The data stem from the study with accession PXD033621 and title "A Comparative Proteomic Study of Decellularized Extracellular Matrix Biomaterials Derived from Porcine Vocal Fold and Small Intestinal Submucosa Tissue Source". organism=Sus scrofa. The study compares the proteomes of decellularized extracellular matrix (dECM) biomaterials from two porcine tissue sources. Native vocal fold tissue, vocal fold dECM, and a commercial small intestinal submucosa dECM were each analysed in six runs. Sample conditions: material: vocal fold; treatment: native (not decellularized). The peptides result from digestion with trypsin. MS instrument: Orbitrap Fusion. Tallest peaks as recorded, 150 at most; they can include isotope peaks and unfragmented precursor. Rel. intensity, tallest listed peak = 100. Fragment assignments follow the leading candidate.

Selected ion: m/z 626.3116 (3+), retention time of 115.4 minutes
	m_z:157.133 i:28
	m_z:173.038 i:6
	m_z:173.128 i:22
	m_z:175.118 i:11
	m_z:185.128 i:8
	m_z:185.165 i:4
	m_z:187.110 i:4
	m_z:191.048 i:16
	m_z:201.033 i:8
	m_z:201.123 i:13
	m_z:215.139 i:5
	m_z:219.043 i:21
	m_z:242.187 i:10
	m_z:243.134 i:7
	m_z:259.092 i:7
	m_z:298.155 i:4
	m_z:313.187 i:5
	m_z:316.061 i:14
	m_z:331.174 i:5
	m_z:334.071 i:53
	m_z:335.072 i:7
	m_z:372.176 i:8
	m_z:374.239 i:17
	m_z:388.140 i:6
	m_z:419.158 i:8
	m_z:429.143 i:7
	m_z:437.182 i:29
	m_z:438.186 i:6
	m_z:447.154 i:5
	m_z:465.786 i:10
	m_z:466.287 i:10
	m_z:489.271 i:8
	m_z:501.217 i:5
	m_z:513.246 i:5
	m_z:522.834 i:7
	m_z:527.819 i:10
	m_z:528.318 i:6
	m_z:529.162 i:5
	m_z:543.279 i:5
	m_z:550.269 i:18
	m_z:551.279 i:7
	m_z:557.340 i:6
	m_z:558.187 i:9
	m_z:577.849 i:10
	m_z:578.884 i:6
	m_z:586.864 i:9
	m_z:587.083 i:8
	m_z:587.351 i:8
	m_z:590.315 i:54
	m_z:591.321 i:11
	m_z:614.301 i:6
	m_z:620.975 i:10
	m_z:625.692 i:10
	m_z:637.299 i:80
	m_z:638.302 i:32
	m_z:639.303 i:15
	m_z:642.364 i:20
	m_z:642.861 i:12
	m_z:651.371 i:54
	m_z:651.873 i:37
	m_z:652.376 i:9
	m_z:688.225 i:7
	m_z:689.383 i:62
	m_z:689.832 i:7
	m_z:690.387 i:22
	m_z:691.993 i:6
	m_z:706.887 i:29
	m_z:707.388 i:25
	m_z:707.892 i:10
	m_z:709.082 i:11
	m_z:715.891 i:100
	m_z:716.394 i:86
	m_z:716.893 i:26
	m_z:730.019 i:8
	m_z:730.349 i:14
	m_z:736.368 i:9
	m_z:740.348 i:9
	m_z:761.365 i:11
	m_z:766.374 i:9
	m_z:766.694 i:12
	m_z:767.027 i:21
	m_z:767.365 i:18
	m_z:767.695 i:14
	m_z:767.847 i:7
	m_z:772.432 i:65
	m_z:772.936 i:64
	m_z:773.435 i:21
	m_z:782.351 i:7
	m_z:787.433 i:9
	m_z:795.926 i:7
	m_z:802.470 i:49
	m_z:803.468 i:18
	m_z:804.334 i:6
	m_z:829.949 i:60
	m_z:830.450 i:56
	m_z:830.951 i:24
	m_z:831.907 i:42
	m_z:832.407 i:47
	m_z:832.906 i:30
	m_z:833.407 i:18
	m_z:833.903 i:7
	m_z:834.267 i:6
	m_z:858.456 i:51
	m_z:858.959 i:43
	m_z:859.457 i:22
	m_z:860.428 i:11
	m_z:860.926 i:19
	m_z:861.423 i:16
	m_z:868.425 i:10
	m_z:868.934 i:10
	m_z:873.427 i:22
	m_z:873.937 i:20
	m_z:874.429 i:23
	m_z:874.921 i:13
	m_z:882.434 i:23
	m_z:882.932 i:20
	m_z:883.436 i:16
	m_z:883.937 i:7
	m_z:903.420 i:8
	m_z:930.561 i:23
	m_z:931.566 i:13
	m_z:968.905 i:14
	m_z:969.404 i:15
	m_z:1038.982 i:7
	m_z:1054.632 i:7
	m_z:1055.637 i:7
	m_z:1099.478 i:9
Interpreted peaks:
m/z 374.239: y3
m/z 489.271: y4
m/z 590.315: y5
m/z 689.383: y6
m/z 802.470: y7
m/z 930.561: y8
m/z 465.786: y8++
m/z 651.371: y11++
m/z 715.891: y12++
m/z 772.432: y13++
m/z 829.949: y14++
m/z 858.456: y15++
m/z 219.043: b2
m/z 334.071: b3
m/z 447.154: b4
m/z 242.187: y2-H2O
m/z 577.849: y10-H2O++
m/z 642.364: y11-H2O++
m/z 706.887: y12-H2O++
m/z 201.033: b2-H2O
m/z 316.061: b3-H2O
m/z 429.143: b4-H2O
m/z 558.187: b5-H2O
m/z 191.048: a2
m/z 419.158: a4
m/z 173.128: int(VT-CO)
m/z 201.123: int(VT)
m/z 215.139: int(LE-CO)
m/z 243.134: int(LE)
m/z 259.092: int(EE)
m/z 372.176: int(LEE)
m/z 501.217: int(LEEE)
m/z 335.072: b3 13C
m/z 466.287: y8++ 13C
m/z 591.321: y5 13C
m/z 642.861: y11-H2O++ 13C
m/z 651.873: y11++ 13C
m/z 652.376: y11++ 13C2
m/z 690.387: y6 13C
m/z 707.388: y12-H2O++ 13C
m/z 707.892: y12-H2O++ 13C2
m/z 716.394: y12++ 13C
m/z 716.893: y12++ 13C2
m/z 772.936: y13++ 13C
m/z 773.435: y13++ 13C2
m/z 803.468: y7 13C
m/z 830.450: y14++ 13C
m/z 830.951: y14++ 13C2
m/z 858.959: y15++ 13C
m/z 859.457: y15++ 13C2
m/z 931.566: y8 13C
Interpretation: C[Carboxymethyl]GDLEEELKIVTN[Deamidated]NLK [0.98]
Mods: carboxymethylation on C1 and deamidation on N13 | Elemental formula: C79H133N19O31S | Precursor error: -0.3 ppm | Backbone bonds with an ion: 11 of 15 | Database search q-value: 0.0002 | Protein match: Tropomyosin 2 (TPM2, A0A8D0X948) | Location: 265-280 | Species: Sus scrofa | Order not fixed by the main ion series: E6-L8, N14-K16